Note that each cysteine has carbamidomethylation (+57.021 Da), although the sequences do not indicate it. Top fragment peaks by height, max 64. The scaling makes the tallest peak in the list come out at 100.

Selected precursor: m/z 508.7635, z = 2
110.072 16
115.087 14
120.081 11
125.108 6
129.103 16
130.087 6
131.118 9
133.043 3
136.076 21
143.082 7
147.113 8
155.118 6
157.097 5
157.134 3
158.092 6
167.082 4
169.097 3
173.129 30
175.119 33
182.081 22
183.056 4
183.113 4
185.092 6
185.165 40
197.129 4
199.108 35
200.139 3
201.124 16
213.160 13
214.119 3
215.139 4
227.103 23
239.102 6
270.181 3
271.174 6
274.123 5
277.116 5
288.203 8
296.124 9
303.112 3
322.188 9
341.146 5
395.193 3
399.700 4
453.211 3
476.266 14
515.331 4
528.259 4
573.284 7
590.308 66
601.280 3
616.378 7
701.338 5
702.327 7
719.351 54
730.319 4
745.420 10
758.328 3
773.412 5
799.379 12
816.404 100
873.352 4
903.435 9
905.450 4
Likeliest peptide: LSPENGMIR (prob. 99%)
Mods: none
Elemental formula: C42H73N13O14S
Monoisotopic mass: 1015.5121 Da
Explained intensity: 60%
Backbone bonds with an ion: 7 of 8
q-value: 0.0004
Observed mass: 1015.512 Da
Assignments: 157.10: int. SP-CO; 158.09: y1-NH3; 167.08: int. SP-H2O; 173.13: a2; 175.12: y1; 183.11: b2-H2O; 185.09: int. SP; 199.11: int. PE-CO; 201.12: b2; 227.10: int. PE; 270.18: a3; 271.17: y2-NH3; 288.20: y2; 303.11: int. NGM; 341.15: int. PEN; 399.70: y7-H2O++; 476.27: y4; 573.28: y5-NH3; 590.31: y5; 701.34: y6-H2O; 702.33: y6-NH3; 719.35: y6; 799.38: y7-NH3; 816.40: y7; 903.44: y8

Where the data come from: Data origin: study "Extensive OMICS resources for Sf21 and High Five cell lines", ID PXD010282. The study's record names Spodoptera frugiperda and Trichoplusia ni. Experimental condition: strain: Sf21; material: cells; extract: tryptic peptides, high pH reversed-phase prefractionated; method: MaxQuant Andromeda peak list, HCD FTMS. Digested with trypsin. Where isotope peaks gave a fragment's charge, it was converted to its singly charged m/z.